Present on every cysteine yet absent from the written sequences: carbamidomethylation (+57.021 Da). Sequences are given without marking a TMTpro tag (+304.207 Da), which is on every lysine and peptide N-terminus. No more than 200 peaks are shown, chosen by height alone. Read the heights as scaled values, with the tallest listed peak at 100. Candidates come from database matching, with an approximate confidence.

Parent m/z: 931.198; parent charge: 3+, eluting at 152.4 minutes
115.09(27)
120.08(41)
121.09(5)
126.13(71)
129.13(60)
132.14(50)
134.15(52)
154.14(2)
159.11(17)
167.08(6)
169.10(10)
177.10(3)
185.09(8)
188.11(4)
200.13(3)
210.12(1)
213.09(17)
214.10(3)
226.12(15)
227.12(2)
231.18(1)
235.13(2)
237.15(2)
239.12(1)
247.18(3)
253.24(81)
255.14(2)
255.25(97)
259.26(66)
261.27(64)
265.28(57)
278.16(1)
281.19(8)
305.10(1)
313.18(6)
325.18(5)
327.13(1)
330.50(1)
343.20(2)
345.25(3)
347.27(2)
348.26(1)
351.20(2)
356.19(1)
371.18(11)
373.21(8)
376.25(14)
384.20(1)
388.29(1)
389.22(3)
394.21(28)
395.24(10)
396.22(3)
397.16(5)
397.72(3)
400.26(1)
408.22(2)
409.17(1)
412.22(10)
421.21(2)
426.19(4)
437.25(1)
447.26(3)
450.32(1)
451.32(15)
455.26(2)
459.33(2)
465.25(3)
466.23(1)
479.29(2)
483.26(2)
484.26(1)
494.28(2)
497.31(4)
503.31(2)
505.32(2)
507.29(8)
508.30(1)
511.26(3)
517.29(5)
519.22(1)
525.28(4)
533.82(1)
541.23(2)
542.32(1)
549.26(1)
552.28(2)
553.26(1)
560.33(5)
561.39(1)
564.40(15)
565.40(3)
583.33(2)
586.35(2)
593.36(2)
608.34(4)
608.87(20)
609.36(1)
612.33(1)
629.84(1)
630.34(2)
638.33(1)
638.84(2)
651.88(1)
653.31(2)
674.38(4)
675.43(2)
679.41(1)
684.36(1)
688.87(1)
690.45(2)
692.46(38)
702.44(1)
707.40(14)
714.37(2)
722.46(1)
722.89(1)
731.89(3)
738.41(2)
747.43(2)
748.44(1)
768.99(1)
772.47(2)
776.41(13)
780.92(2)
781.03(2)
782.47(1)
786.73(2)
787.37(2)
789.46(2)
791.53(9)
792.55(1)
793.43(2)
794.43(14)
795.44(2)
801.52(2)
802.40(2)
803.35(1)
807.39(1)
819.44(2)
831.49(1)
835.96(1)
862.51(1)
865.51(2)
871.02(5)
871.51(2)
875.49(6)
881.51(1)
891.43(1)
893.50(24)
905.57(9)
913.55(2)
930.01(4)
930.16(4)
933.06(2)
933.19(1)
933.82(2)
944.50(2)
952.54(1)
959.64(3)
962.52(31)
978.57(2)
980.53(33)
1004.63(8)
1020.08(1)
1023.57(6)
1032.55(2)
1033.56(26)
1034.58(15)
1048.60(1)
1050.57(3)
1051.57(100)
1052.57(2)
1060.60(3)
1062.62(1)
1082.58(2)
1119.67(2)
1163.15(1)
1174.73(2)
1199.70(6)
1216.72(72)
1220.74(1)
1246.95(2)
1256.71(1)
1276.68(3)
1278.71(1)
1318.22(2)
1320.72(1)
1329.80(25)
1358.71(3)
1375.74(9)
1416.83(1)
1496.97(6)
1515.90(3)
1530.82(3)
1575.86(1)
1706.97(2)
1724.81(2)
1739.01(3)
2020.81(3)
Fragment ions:
451.32,y1 +K
564.40,y2 +L
692.46,y3 +Q
791.53,y4 +V
905.57,y5 +N
1004.63,y6 +V
1119.67,y7 +D
1216.72,y8 +P
608.87,y8^2
1329.80,y9 +I
1416.83,y10 +S
1515.90,y11 +V
871.02,y13^2 +PQ
376.25,b1 +A
560.33,b3 +PS
707.40,b4 +F
794.43,b5 +S
893.50,b6 +V
980.53,b7 +S
1051.57,b8 +A
1276.68,b10 +PQ
1375.74,b11 +V
1575.86,b13 +SI
675.43,y3-NH3
1199.70,y8-NH3
862.51,y13-NH3^2
1034.58,y17-NH3^2
542.32,b3-H2O
776.41,b5-H2O
875.49,b6-H2O
962.52,b7-H2O
1033.56,b8-H2O
1358.71,b11-NH3
348.26,a1
679.41,a4
865.51,a6
952.54,a7
1023.57,a8
167.08,PS-H2O internal
169.10,AP internal
185.09,PS internal
226.12,PQ internal
325.18,PQV internal
396.22,APQV internal
412.22,PQVS internal
120.08,imm(F)
126.13,tag reporter
129.13,tag reporter
132.14,tag reporter
134.15,tag reporter
565.40,y2 iso1
795.44,b5 iso1
871.51,y13^2 iso1
1052.57,b8 iso1
Candidate: APSFSVSAPQVSIPDVNVQLK [0.99]
Mods: only the fixed ones
Calculated monoisotopic mass: 2790.5777 Da
Backbone bonds with an ion: 18 of 20
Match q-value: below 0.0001
Observed mass: 2790.572 Da
Residues whose order the peaks leave open: P2-S3, P9-Q10

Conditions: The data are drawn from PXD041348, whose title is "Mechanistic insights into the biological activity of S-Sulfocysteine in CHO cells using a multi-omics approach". This sample is of Cricetulus griseus origin. Conditions of this sample: run type: fraction series; strain: CHO-K1 GS; material: cells; extract: tryptic peptides, high pH reversed-phase fraction; fraction: fraction 4. Proteins were proteolysed with trypsin. Instrument | timsTOF Pro.